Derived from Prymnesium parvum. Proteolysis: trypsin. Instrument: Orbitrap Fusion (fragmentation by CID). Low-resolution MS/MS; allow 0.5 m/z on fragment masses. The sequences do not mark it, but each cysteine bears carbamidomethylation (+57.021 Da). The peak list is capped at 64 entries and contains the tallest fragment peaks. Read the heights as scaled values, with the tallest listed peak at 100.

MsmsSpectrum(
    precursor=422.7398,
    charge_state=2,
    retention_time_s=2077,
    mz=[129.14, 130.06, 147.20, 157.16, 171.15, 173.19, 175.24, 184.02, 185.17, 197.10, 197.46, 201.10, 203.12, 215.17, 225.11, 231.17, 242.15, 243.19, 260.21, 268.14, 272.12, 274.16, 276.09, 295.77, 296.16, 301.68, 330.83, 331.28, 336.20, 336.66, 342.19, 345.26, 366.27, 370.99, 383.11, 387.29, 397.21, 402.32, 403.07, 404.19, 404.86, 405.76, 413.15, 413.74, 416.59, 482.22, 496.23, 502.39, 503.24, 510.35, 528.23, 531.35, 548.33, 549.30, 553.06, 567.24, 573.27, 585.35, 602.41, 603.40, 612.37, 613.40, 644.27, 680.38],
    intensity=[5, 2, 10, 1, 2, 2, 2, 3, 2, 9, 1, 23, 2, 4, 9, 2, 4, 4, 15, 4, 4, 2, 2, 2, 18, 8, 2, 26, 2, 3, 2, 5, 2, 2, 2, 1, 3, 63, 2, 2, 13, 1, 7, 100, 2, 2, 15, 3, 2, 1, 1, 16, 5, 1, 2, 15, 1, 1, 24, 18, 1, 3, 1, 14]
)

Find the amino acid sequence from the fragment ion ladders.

The precursor, m/z 422.7398 with charge state 2+, has neutral mass 843.465 Da.

From a start of water plus a proton (19.018), the y ions read from the C-terminal end:
y1 147.20: +128.18 = K/Q
y2 260.21: +113.01 = L/I
y3 331.28: +71.07 = A
y4 402.32: +71.04 = A
y5 531.35: +129.03 = E
y6 602.41: +71.06 = A
What is left from the last y ion to MH+: 242.06 = a gap consistent with E + L/I, or K/Q + N

So far the sequence reads [gap 242.06]AEAAL(K/Q), with masses in place of the unread parts. I and L are not distinguished.

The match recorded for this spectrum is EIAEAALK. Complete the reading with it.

EI accounts for the 242.06 gap (calc. 242.127).
The peptide's calculated mass is 843.470 Da.

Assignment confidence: firm, 99%
Annotated peaks:
m/z 413.74: precursor-H2O^2
m/z 402.32: y4
m/z 331.28: y3
m/z 602.41: y6
m/z 296.16: b3-H2O
m/z 531.35: y5
m/z 260.21: y2
m/z 496.23: b5-H2O
m/z 567.24: b6-H2O
m/z 680.38: b7-H2O
m/z 147.20: y1
m/z 225.11: b2-H2O
m/z 301.68: y6^2
m/z 129.14: y1-H2O
m/z 215.17: a2
m/z 242.15: y2-H2O